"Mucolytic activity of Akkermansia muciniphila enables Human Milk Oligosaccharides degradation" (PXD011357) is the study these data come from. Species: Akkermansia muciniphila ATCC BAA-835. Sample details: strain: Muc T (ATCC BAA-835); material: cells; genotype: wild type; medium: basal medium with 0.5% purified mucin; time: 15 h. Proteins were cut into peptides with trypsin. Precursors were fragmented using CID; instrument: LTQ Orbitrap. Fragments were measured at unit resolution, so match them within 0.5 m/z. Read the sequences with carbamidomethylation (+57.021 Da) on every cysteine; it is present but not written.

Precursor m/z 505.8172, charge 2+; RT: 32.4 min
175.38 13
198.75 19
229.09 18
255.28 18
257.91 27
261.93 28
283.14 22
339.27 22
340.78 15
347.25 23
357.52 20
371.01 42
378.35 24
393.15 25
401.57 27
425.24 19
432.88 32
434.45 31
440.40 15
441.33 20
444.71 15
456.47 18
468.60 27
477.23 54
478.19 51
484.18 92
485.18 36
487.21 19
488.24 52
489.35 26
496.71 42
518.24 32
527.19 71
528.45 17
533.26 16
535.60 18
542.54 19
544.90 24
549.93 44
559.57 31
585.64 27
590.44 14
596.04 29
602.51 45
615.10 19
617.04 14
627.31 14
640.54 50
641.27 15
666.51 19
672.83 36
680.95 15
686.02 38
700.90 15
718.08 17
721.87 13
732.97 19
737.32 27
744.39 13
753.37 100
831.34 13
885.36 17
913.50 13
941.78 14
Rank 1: AGEIIPAVLK
Estimated probability: 90%
PTMs: none | Monoisotopic mass: 1009.6172 Da | Precursor error: +2.6 ppm | Intensity explained: 23% | Bonds covered: 3 of 9 | Source protein: DNA ligase (ligA, B2UL69) | Position in protein: 425-434 | Species: Akkermansia muciniphila | Order taken from the database: A1-E3, P6-K10
Peak identities: b(3)+ at 257.91 | b(4)+ at 371.01 | b(5)+ at 484.18 | b(5)+ isotope at 485.18 | precursor-H2O++ at 496.71 | y(5)+ at 527.19 | y(7)+ at 753.37